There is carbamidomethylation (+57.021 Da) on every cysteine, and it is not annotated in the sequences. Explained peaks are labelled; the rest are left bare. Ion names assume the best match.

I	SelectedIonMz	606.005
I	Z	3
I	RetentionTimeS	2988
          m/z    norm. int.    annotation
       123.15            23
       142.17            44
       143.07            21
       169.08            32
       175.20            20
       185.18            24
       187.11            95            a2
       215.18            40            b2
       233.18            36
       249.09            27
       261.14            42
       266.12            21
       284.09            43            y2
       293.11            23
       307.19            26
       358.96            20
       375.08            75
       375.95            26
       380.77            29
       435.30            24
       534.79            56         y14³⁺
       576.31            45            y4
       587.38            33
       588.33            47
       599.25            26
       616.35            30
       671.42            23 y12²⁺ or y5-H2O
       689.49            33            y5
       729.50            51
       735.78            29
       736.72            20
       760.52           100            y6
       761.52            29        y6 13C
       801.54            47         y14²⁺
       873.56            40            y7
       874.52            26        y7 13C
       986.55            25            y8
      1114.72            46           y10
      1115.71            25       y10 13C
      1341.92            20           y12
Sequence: ITPYNLGALIALYEHK (near certain, 99%)
Molecular formula: C86H134N20O23 | Cleavages seen: 9 of 15 | Protein match: Glucose-6-phosphate isomerase (pgi, P57636) | Protein positions: 477-492 | Order not fixed by the main ion series: I1-T2, P3-Y4, N5-L6, G7-A8, Y13-E14, H15-K16

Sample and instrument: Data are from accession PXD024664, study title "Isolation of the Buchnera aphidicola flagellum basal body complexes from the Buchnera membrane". The sample derives from Buchnera aphidicola str. APS (Acyrthosiphon pisum). Experimental condition: strain: APS (symbiont of Acyrthosiphon pisum); material: Buchnera cells isolated from pea aphids; host: Acyrthosiphon pisum line LSR1, 4th instar. Enzymatic digestion was performed using trypsin. MS/MS acquired on Orbitrap Fusion. Low-resolution MS/MS; allow 0.5 m/z on fragment masses.